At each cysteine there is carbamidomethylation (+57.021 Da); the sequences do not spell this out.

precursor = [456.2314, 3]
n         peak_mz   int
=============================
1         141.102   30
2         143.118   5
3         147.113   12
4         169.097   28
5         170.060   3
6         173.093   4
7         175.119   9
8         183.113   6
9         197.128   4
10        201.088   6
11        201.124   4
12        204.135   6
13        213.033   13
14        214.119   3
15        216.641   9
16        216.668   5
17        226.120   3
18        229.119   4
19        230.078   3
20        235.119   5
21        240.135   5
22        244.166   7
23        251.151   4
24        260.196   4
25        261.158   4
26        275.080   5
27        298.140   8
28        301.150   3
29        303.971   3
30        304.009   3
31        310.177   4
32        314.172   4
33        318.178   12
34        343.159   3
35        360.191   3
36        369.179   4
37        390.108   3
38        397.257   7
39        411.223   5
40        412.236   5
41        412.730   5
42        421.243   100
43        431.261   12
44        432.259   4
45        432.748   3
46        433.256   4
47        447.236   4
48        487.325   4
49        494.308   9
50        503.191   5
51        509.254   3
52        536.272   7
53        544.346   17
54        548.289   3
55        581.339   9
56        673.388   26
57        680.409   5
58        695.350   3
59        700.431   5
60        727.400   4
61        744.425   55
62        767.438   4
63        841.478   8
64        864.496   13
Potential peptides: {"LDNCPSVSPHLK": "90%"}
Modifications: only the fixed ones
Formula: C58H95N17O19S
Theoretical neutral mass: 1365.6711 Da
Precursor mass error: +0.9 ppm
Share of listed intensity explained: 14%
Cleavages seen: 10 of 11
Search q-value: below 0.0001
Protein: Beta-1,4-galactosyltransferase (B4GALT4, F6RH18)
Location: 74-85
Residues whose order the peaks leave open: L1-D2
Fragment annotation: 147.113 = y1, 260.196 = y2, 397.257 = y3, 494.308 = y4, 581.339 = y5, 680.409 = y6, 767.438 = y7, 864.496 = y8, 432.748 = y8 2+, 229.119 = b2, 343.159 = b3, 503.191 = b4, 201.124 = a2
Apparently also in the isolation window: APAEILNGK [z=2] - 169.097 = b2, 204.135 = y2, 240.135 = b3, 318.178 = y3, 369.179 = b4, 431.261 = y4, 544.346 = y5, 673.388 = y6, 744.425 = y7, 841.478 = y8

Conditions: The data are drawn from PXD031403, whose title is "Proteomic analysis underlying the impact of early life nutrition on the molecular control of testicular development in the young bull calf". The sample was prepared from Bos taurus. The protease used was trypsin. Data were collected with HCD fragmentation on Q Exactive.